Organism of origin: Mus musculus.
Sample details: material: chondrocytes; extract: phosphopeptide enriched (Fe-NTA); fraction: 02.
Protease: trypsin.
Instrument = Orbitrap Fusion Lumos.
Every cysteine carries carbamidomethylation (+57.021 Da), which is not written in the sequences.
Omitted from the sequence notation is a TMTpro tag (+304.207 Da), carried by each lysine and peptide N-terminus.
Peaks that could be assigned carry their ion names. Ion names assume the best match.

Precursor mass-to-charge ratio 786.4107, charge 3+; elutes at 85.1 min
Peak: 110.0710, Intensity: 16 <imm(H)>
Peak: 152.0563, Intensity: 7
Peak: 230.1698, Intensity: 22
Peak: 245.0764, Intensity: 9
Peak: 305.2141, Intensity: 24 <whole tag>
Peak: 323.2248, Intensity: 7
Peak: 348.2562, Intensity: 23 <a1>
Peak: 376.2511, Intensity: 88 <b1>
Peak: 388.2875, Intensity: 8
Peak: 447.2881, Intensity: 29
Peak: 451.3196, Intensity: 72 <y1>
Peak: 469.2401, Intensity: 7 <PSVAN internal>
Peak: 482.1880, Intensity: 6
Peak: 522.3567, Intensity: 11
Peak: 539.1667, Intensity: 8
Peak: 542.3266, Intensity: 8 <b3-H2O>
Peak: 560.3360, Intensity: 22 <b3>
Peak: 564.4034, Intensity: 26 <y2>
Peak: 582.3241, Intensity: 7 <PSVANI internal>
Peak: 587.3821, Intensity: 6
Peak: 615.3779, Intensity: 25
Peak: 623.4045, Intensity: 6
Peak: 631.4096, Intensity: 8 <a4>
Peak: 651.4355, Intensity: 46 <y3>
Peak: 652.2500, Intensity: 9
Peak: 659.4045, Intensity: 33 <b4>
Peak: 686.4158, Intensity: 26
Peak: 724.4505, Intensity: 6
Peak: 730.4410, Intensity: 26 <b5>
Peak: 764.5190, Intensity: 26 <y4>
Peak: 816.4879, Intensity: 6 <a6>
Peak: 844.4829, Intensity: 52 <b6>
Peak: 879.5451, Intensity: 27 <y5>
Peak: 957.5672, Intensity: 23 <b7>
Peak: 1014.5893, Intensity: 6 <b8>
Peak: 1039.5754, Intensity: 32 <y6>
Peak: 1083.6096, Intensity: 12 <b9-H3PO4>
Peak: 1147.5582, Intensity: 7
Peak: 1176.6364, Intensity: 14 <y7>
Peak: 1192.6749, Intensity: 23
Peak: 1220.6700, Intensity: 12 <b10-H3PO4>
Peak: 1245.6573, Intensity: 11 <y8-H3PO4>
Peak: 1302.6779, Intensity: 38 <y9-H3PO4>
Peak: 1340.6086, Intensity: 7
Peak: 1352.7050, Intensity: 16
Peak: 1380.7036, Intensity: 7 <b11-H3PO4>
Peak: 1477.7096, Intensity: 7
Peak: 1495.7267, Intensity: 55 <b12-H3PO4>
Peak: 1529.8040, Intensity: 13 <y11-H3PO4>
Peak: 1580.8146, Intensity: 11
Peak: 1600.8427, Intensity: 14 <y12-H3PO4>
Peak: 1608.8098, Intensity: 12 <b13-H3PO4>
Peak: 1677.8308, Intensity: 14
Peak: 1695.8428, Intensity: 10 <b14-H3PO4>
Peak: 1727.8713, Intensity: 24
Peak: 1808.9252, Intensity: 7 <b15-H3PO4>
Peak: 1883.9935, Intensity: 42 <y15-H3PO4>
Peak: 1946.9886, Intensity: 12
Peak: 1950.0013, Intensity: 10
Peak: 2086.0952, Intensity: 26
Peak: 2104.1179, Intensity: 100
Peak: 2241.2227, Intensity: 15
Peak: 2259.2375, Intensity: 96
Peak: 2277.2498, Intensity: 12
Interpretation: APSVANIGS(ph)HCDLSLK (confidence 99%)
Molecular formula: C86[13C]14H168N23[15N]4O33PS | Calculated mass: 2356.2107 Da | Error: -0.2 ppm | Backbone bonds with an ion: 14 of 15 | Measured neutral mass: 2356.210 Da